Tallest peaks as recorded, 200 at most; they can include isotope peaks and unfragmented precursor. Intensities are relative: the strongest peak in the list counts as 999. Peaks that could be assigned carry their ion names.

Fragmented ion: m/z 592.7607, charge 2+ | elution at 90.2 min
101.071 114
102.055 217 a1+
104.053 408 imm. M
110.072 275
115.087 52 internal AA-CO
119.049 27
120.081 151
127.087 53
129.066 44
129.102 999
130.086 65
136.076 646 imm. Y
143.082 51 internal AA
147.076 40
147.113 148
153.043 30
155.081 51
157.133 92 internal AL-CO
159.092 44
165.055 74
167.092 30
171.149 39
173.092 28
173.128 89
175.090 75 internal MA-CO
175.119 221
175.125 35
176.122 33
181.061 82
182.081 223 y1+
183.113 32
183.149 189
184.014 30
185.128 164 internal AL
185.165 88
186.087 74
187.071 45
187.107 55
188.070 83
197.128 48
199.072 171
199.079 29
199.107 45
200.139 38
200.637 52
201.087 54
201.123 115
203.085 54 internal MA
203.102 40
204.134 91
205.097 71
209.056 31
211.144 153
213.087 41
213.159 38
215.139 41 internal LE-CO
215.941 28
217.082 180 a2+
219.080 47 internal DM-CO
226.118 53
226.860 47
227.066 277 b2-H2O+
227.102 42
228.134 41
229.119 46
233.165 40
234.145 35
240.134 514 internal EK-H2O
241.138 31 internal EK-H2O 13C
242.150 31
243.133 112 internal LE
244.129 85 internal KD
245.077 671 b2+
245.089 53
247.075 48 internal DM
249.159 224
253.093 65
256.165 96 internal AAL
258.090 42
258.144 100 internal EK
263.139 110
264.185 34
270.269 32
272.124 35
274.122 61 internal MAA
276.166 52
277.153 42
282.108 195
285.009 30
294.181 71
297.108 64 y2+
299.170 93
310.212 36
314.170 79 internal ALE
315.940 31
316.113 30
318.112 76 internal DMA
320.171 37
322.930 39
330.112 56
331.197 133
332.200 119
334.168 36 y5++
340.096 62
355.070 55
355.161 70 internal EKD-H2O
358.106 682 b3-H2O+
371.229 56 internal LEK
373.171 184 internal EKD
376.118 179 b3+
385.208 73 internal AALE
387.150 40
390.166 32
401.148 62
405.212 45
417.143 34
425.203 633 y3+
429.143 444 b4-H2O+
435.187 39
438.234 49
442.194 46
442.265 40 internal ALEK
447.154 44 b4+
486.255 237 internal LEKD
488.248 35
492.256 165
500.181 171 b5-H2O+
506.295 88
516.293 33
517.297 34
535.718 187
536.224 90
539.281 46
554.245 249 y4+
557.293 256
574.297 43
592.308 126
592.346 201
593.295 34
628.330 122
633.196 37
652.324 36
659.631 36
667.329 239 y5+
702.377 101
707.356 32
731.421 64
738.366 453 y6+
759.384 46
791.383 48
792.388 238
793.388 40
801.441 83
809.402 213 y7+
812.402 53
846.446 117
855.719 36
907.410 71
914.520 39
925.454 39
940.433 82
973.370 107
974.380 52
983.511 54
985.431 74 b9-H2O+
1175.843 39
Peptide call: EDMAALEKDY
Assignment confidence: 99%
Mods: none; Backbone bonds with an ion: 8 of 9; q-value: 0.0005; Precursor neutral mass: 1183.507 Da; Cleavage: one end was not made by the enzyme; Residues whose order the peaks leave open: E1-D2

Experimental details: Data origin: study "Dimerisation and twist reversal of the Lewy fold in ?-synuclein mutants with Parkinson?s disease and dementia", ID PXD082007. Taxon: Homo sapiens. Experimental condition: material: brain; extract: sarkosyl-insoluble fraction; clinical group: Parkinson's disease; method: label-free LC-MS/MS, Q Exactive Plus. For digestion, trypsin was used. Fragmentation method: HCD.